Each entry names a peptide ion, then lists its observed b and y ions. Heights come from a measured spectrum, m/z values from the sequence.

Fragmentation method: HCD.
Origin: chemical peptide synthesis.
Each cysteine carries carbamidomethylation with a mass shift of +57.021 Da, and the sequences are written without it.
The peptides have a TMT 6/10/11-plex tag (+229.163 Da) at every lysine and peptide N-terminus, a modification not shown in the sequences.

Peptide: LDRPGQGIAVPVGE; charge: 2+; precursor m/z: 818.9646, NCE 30
205.082 3 y2
304.150 6 y3
343.254 3 b1
401.203 88 y4
458.281 12 b2
500.271 6 y5
533.814 6 b8^2+
569.333 32 b9^2+
614.382 6 b3
618.867 100 b10^2+
667.393 21 b11^2+
716.927 44 b12^2+
745.438 15 b13^2+
1137.658 6 b9
1179.648 3 y12
1236.726 35 b10

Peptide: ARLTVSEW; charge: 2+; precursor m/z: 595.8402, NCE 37
205.097 87 y1
301.207 6 b1
334.140 3 y2
336.224 22 b4^2+
385.758 14 b5^2+
421.172 4 y3
429.274 38 b6^2+
457.308 23 b2
493.795 100 b7^2+
570.393 3 b3
671.440 9 b4
770.509 12 b5
857.541 13 b6
890.473 2 y7
986.583 22 b7

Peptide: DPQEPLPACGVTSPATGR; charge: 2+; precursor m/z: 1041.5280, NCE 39
175.119 6 y1
232.140 3 y2
333.188 2 y3
345.197 100 b1
442.250 6 b2
501.278 16 y5
570.308 24 b3
587.288 4 y12^2+
588.310 7 y6
689.358 8 y7
699.351 37 b4
788.426 2 y8
796.404 11 b5
845.448 7 y9
869.433 1 y17^2+
909.488 21 b6
1005.478 6 y10
1076.515 4 y11
1173.568 33 y12
1237.608 1 b9
1286.652 4 y13
1294.630 2 b10
1383.705 42 y14
1393.698 2 b11
1494.746 3 b12
1512.748 5 y15
1737.859 19 y17